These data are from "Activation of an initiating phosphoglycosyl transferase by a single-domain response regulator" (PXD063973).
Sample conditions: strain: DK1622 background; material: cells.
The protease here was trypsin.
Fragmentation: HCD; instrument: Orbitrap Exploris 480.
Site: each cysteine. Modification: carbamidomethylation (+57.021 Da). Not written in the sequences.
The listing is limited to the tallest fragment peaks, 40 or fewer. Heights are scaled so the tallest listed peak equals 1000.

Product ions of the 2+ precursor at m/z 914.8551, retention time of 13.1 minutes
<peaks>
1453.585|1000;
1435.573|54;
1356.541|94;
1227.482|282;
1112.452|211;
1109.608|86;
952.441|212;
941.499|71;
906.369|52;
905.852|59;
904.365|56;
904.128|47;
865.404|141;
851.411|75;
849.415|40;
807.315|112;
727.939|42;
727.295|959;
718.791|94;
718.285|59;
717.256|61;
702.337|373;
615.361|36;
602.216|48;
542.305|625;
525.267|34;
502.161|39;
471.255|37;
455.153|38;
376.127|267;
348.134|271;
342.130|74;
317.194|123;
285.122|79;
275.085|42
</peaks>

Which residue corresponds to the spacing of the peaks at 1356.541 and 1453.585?
The observed gap, 97.044, agrees with the residue mass of proline (P), 97.053.

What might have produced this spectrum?
TGGCPEDCSYCPQAAR
Estimated probability: 0.99

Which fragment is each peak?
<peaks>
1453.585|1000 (y12);
1435.573|54 (y12-H2O);
1356.541|94 (y11);
1227.482|282 (y10);
1112.452|211 (y9);
1109.608|86 (n/a);
952.441|212 (y8);
941.499|71 (n/a);
906.369|52 (n/a);
905.852|59 (prec-H2O^2);
904.365|56 (n/a);
904.128|47 (n/a);
865.404|141 (y7);
851.411|75 (n/a);
849.415|40 (n/a);
807.315|112 (y13^2);
727.939|42 (n/a);
727.295|959 (y12^2);
718.791|94 (y12-NH3^2);
718.285|59 (y12-H2O^2);
717.256|61 (b7);
702.337|373 (y6);
615.361|36 (n/a);
602.216|48 (b6);
542.305|625 (y5);
525.267|34 (n/a);
502.161|39 (int CPED);
471.255|37 (n/a);
455.153|38 (n/a);
376.127|267 (b4);
348.134|271 (a4);
342.130|74 (int PED);
317.194|123 (y3);
285.122|79 (n/a);
275.085|42 (n/a)
</peaks>

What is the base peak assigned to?
The signal at m/z 1453.585 corresponds to y12, namely the last 12 residues (PEDCSYCPQAAR), charge 1+.

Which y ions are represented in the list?
y3, y5, y6, y7, y8, y9, y10, y11, y12 and y13.